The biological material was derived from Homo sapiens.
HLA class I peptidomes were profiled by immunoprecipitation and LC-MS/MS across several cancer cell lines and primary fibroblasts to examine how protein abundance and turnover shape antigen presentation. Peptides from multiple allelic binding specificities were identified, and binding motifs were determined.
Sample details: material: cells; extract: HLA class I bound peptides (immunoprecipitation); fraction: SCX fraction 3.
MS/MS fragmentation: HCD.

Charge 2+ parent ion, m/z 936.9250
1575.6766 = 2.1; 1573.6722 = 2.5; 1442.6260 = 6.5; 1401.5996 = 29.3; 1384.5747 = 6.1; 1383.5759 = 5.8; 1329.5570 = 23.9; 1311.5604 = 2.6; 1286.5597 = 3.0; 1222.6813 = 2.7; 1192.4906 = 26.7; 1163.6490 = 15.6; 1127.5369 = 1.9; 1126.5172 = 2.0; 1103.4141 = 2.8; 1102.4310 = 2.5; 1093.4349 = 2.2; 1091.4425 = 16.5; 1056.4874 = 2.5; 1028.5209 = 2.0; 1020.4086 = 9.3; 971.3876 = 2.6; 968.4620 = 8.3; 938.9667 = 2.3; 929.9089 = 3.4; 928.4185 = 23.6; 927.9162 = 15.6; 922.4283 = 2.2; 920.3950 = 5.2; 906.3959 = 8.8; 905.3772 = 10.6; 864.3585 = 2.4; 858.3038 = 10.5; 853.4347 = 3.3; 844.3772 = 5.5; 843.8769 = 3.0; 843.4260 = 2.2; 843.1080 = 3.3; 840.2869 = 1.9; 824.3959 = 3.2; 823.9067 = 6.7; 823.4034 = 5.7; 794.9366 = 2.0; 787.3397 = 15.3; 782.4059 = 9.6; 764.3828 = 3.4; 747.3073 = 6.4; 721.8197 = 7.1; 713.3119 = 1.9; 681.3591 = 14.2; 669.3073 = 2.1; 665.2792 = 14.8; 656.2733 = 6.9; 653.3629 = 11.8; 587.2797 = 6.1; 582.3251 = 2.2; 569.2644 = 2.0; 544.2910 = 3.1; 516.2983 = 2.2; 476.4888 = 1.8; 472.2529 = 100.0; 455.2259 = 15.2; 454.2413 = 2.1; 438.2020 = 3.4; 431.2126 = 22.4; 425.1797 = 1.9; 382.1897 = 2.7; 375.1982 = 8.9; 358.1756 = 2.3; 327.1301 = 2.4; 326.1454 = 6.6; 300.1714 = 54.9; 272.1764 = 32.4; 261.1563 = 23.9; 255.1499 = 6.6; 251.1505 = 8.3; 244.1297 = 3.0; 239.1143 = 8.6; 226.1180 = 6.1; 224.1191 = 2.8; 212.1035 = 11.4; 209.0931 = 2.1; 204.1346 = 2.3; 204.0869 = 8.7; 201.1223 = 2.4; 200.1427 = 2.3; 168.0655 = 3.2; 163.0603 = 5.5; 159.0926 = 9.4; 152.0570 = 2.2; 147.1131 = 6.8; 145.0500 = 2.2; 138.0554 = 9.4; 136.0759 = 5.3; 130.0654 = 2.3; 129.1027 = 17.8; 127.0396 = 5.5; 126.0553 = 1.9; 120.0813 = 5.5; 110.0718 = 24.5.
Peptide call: WLMLHTADSAC[Carbamidomethyl]DPNNK
Confidence: high
Mods: carbamidomethylation on C11
Precursor error: +3.2 ppm
Explained intensity: 79%
Source protein: WASH complex subunit 5 (WASHC5, Q12768)
Protein positions: 375-390
Neutral mass: 1871.835 Da
Residues the ladder does not order: S9-A10
Identified fragments:
472.2529  y4
300.1714  b2
272.1764  a2
1401.5996  b12
1192.4906  y11
110.0718  H immonium
1329.5570  y12
261.1563  y2
928.4185  precursor-NH3++
431.2126  b3
129.1027  y1-H2O
1091.4425  y10
927.9162  precursor-H2O++
787.3397  y14++
455.2259  y4-NH3
665.2792  y12++
681.3591  b5
653.3629  a5
212.1035  internal PN
905.3772  y8
782.4059  b6
159.0926  W immonium
1020.4086  y9
375.1982  y3
239.1143  internal HT
251.1505  internal LH
968.4620  b8
721.8197  y13++
656.2733  y12-H2O++
147.1131  y1
326.1454  internal PNN
1442.6260  y13
747.3073  y6
587.2797  y5
1384.5747  b12-H2O iso1
1383.5759  b12-H2O
844.3772  y15++ iso1
764.3828  b6-H2O
853.4347  b7
544.2910  b4
1286.5597  b11
244.1297  y2-NH3
843.8769  y15++
382.1897  internal MLH
1311.5604  y12-H2O
1573.6722  y14
327.1301  internal DPN
358.1756  y3-NH3
516.2983  a4
454.2413  y4-H2O
569.2644  y5-H2O
1126.5172  b10
425.1797  internal HTAD
713.3119  y13-NH3++